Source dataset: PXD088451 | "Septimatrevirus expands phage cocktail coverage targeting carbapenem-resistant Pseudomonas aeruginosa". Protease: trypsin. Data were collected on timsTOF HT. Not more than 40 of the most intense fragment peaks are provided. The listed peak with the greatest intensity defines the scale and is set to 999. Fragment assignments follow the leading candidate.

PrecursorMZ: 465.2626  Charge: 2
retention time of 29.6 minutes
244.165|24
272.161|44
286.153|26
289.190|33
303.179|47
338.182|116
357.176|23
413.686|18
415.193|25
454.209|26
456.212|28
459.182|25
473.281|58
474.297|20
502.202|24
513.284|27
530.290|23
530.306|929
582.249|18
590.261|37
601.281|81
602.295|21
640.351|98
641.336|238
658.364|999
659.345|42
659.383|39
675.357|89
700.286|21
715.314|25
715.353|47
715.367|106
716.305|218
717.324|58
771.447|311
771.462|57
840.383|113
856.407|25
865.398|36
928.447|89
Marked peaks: 244.165 = a3 | 272.161 = b3 | 286.153 = y2-NH3 | 303.179 = y2 | 473.281 = y4 | 513.284 = y5-NH3 | 530.306 = y5 | 641.336 = y6-NH3 | 658.364 = y6 | 771.447 = y7
Plausible peptides:
  SAIQGGIQR (confidence 0.99)
PTMs: none | Chemical formula: C38H68N14O13 | Calculated monoisotopic mass: 928.5090 Da | Mass error: +1.7 ppm | Bonds covered: 5 of 8 | Stretches of unproven order: S1-A2, G6-I7, Q8-R9